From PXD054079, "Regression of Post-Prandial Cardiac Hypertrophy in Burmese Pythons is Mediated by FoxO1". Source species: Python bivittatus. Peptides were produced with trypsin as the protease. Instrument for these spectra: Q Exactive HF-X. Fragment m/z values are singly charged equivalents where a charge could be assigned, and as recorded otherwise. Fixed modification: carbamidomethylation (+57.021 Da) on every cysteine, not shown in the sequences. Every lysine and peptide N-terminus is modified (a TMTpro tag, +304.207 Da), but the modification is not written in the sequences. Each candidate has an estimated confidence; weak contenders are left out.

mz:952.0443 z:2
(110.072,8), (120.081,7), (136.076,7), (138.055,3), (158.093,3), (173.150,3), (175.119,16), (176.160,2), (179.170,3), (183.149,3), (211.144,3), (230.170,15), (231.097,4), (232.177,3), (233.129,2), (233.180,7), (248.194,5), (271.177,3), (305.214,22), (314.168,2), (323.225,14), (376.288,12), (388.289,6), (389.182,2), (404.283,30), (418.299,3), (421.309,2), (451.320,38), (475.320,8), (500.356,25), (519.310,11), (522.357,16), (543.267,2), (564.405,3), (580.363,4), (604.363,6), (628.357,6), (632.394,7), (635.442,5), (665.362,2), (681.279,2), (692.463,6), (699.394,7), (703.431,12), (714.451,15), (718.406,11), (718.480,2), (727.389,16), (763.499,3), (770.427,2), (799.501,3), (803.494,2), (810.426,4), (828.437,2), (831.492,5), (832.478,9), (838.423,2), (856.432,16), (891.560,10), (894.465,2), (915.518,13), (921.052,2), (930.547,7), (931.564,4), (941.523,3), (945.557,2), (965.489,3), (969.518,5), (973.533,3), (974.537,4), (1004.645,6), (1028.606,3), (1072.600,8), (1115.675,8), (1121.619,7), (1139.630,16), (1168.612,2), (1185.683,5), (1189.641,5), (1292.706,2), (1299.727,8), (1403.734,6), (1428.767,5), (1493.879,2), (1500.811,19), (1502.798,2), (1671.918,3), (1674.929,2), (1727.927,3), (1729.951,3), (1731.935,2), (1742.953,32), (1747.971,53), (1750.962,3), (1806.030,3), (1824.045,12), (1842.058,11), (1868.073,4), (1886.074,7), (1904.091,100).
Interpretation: VAENIVSGDVDVILR [99%]
Molecular formula: C77[13C]7H144N20[15N]2O27; Bond coverage: 10 of 14; Source protein: Palmitoyl-protein thioesterase ABHD10, mitochondrial (TAGLN3, A0A9F2NPY9); Observed mass: 1902.074 Da; Residues the ladder does not order: S7-D9, V10-D11
Peak labels: y1 at 175.12; y4 at 500.36; y6 at 714.45; y9 at 973.53; y10 at 1072.60; y11 at 1185.68; y12 at 1299.73; y13 at 1428.77; b1 at 404.28; b2 at 475.32; b3 at 604.36; b4 at 718.41; b5 at 831.49; b9 at 1189.64; b11 at 1403.73; b12 at 1502.80; y1-NH3 at 158.09; y2-NH3 at 271.18; a1 at 376.29; a5 at 803.49; cleaved tag at 305.21; y9 13C at 974.54